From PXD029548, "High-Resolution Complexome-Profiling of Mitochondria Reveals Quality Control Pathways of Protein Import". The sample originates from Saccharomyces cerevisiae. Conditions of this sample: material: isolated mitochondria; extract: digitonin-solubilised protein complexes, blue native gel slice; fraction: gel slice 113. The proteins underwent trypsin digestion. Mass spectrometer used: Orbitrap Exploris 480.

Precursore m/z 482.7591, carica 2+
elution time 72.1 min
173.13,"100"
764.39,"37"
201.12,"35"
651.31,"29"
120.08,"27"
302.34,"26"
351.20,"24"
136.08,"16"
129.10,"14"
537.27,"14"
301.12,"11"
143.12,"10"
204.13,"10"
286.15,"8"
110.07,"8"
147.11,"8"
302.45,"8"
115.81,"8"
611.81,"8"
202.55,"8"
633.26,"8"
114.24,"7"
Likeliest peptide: SLLNGEFGK [0.99]
PTMs: none; Formula: C43H69N11O14; Monoisotopic mass: 963.5025 Da; Explained intensity: 70%; From protein: MIOREX complex component 1 (MRX1, P40050); Neutral mass: 963.504 Da; Stretches of unproven order: S1-L2, G5-E6
Peak labels:
  120.08 imm. F
  129.10 y1-H2O
  147.11 y1
  173.13 a2
  201.12 b2
  204.13 y2
  351.20 y3
  537.27 y5
  651.31 y6
  764.39 y7